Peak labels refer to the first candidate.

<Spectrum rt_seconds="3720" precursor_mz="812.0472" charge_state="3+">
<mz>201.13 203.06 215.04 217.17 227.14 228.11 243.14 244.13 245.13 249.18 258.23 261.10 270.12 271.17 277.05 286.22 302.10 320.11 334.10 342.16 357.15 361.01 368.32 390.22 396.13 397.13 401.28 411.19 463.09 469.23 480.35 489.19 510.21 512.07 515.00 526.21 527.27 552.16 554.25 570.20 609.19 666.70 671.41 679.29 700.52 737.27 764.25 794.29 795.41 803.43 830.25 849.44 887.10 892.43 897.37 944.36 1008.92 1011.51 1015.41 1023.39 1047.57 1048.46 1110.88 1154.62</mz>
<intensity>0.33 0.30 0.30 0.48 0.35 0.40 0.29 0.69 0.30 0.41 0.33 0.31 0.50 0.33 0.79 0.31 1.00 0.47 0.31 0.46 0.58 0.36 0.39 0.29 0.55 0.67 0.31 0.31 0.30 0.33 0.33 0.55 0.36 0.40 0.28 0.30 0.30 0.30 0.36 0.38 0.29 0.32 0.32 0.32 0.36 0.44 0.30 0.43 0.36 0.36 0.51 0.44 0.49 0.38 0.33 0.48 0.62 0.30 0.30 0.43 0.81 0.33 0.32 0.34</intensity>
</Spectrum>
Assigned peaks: [(361.01, "y3 +ADR"), (489.19, "y4 +K"), (764.25, "y6 +QF"), (892.43, "y7 +Q"), (1023.39, "y8 +M"), (1154.62, "y9 +M"), (737.27, "y12^2+ +FAT"), (830.25, "y14^2+ +GE"), (887.10, "y15^2+ +I"), (944.36, "y16^2+ +D"), (1008.92, "y17^2+ +Q"), (320.11, "b3 +STM")]
Call: STMVQDIGEFATMMQQFKADR
Conf.: firm
Close rivals: n/a
Mods: none; Formula: C103H164N28O34S3; Calculated monoisotopic mass: 2433.1127 Da; Protein match: Uncharacterized HTH-type transcriptional regulator YbfP (ybfP, O31456); Protein positions: 156-176; Order not shown by the fragments: S1-M3, G8-E9, F10-T12, Q16-F17, A19-R21

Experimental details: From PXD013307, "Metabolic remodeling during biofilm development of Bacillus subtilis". The analysed material came from Bacillus subtilis subsp. subtilis NCIB 3610 = ATCC 6051 = DSM 10. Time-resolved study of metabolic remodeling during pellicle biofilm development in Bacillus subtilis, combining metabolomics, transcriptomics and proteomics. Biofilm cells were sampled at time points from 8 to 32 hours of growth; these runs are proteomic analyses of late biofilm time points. Experimental condition: strain: NCIB 3610; material: pellicle biofilm cells; time: 32 h. Enzymatic digestion was performed using trypsin. The experiment used HCD for fragmentation. MS2 resolution: low (0.5 m/z tolerance).